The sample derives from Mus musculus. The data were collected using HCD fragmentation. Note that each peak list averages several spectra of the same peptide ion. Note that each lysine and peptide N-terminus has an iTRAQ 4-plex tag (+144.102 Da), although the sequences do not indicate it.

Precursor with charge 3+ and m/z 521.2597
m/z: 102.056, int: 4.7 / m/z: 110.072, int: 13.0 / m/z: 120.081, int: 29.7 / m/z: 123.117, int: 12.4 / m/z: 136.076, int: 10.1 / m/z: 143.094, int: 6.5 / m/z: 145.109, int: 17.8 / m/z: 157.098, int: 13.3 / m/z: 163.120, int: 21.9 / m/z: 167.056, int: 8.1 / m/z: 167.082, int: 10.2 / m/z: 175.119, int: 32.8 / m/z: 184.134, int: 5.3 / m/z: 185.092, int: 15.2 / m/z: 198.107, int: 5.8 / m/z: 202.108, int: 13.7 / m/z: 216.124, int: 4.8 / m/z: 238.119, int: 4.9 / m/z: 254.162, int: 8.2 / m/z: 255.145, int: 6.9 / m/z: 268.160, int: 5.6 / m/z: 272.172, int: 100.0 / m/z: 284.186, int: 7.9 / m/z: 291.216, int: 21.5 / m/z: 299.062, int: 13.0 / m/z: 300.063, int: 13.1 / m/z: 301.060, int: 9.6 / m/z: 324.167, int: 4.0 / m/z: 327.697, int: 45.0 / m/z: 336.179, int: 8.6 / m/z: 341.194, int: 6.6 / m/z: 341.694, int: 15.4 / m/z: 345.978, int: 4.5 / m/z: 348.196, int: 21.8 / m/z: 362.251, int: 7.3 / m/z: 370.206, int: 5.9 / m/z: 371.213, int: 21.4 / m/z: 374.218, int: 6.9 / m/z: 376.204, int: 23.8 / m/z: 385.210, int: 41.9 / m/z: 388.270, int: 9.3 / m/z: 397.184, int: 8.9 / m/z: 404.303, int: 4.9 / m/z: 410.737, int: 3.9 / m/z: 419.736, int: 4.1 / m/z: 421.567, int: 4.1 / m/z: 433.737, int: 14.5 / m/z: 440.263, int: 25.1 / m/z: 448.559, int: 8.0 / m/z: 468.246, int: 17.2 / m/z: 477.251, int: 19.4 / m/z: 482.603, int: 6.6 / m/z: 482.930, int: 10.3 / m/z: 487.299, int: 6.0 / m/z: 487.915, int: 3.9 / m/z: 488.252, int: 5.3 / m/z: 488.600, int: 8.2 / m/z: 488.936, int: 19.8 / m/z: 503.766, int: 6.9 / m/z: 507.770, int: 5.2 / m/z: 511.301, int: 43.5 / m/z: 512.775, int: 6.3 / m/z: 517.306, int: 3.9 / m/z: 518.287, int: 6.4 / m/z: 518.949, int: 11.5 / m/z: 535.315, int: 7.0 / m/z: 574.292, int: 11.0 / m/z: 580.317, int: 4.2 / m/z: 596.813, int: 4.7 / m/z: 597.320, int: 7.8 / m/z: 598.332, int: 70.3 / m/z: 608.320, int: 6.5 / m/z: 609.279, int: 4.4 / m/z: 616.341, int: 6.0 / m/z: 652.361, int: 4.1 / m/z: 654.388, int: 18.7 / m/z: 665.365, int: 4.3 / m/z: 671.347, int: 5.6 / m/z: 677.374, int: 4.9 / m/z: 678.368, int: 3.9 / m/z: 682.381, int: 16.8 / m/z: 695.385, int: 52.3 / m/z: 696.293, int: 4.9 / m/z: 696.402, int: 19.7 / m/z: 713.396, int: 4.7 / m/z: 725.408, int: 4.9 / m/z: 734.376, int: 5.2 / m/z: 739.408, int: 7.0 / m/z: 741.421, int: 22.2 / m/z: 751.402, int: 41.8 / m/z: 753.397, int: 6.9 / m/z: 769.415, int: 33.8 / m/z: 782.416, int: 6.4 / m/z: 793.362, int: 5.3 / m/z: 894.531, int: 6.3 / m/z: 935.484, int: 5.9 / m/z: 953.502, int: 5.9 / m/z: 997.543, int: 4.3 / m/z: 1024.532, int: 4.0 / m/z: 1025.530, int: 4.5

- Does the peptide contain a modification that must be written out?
  Yes, it is modified: phosphorylation on S10.

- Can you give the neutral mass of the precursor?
  Evaluating 3 × (m/z − 1.00728) gives 1560.757 Da.

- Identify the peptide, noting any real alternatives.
  RFSFSPSAVS[Phospho]PR
Conf.: almost certain
Close rivals: n/a

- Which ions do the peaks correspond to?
  120.081: Imm-F, 145.109: cleaved tag, 157.098: int. SP-CO, 167.082: int. SP-H2O, 175.119: y1, 185.092: int. SP, 254.162: y2-H2O, 255.145: y2-NH3, 268.160: b3^2, 272.172: y2, 341.194: y3-H3PO4, 341.694: b4^2, 348.196: y7-H3PO4^2, 376.204: b5-H2O^2, 385.210: b5^2, 397.184: y7^2, 433.737: b6^2, 440.263: y4-H3PO4, 468.246: b7-H2O^2, 477.251: b7^2, 488.600: precursor-H3PO4^3, 503.766: b8-H2O^2, 511.301: y5-H3PO4, 512.775: b8^2, 517.306: b3-H2O, 518.287: b3-NH3, 535.315: b3, 596.813: b10-H3PO4^2, 598.332: y6-H3PO4, 609.279: y5, 654.388: a4, 682.381: b4, 695.385: y7-H3PO4, 741.421: a5, 751.402: b5-H2O, 769.415: b5, 782.416: y8-H3PO4, 793.362: y7, 935.484: b7-H2O, 953.502: b7, 1024.532: b8, 1025.530: b8 isotope

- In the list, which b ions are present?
  b3, b4, b5, b6, b7 and b8.

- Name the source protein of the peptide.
  Pleckstrin homology domain-containing family G member 3 (Plekhg3, Q4VAC9), residues 1132 to 1143.

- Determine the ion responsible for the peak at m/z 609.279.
  The m/z 609.279 peak is y5, meaning the last 5 residues (AVSPR), charge 1+.